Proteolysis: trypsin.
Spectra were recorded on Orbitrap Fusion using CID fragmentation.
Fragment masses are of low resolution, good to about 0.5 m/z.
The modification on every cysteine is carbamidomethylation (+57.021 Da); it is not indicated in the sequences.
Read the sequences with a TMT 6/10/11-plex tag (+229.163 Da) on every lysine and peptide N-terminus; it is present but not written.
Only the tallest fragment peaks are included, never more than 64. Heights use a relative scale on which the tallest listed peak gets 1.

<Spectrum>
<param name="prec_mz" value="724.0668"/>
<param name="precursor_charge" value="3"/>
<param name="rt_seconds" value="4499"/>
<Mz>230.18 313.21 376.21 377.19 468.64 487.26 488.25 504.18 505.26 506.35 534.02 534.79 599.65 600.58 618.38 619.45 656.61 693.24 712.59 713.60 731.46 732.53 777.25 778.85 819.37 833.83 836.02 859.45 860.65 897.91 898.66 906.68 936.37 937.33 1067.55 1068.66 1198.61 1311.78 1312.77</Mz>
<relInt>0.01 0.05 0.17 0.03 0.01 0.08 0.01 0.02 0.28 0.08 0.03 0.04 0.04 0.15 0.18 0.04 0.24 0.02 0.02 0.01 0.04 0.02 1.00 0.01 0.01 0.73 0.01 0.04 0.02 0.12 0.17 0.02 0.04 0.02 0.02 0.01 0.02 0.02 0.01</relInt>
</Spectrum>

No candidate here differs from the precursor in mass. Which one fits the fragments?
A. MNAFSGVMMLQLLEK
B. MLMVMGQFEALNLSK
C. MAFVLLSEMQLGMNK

A: MNAFSGVMMLQLLEK.

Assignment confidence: 0.99
Annotation:
* 376.21 = y1
* 377.19 = y1+i
* 487.26 = y2-18
* 488.25 = y2-18+i
* 505.26 = y2
* 506.35 = y2+i
* 599.65 = b9^2
* 618.38 = y3
* 619.45 = y3+i
* 656.61 = b10^2
* 693.24 = b4
* 731.46 = y4
* 732.53 = y4+i
* 777.25 = b12^2
* 833.83 = b13^2
* 859.45 = y5
* 860.65 = y5+i
* 897.91 = b14^2
* 936.37 = b7
* 937.33 = b7+i
* 1067.55 = b8
* 1068.66 = b8+i